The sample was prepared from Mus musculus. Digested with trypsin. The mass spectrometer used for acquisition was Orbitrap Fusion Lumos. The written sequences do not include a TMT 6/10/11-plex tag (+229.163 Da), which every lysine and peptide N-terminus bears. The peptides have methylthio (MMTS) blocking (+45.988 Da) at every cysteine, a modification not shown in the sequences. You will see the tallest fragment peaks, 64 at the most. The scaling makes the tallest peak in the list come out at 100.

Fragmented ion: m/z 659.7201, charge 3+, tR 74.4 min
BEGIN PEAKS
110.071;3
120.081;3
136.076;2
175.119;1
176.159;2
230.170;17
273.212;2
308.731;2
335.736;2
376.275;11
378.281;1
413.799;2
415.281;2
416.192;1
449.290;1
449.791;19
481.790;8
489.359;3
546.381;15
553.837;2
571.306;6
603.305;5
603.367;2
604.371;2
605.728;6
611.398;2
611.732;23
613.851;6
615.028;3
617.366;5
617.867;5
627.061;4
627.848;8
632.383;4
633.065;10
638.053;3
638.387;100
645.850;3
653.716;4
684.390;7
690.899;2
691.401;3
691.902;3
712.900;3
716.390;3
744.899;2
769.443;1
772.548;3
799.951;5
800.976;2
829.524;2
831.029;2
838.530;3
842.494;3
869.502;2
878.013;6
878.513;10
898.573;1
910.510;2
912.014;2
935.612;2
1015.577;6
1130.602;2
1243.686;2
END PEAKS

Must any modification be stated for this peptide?
Yes. Mods: oxidation on M1 and phosphorylation on Y5.

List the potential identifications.
M[Oxidation]KLDY[Phospho]ILGLK
Confidence in the match: 99%

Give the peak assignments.
imm Y at 136.076 | whole tag at 230.170 | y1 at 376.275 | b4^2+ at 481.790 | y2 at 489.359 | y3 at 546.381 | b5^2+ at 603.305 | precursor-H3PO4^3+ at 627.061 | precursor-CH4SO^3+ at 638.387 | precursor-H2O^3+ at 653.716 | b7^2+ at 716.390 | b8^2+ at 744.899 | y5 at 772.548 | y9^2+ at 800.976 | b4-CH4SO at 898.573 | y6 at 1015.577 | y7 at 1130.602 | y8 at 1243.686

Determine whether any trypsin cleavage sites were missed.
The number of missed sites is 1: after K2.

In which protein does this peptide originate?
Small ribosomal subunit protein uS4 (Rps9, Q6ZWN5), residues 92 to 101.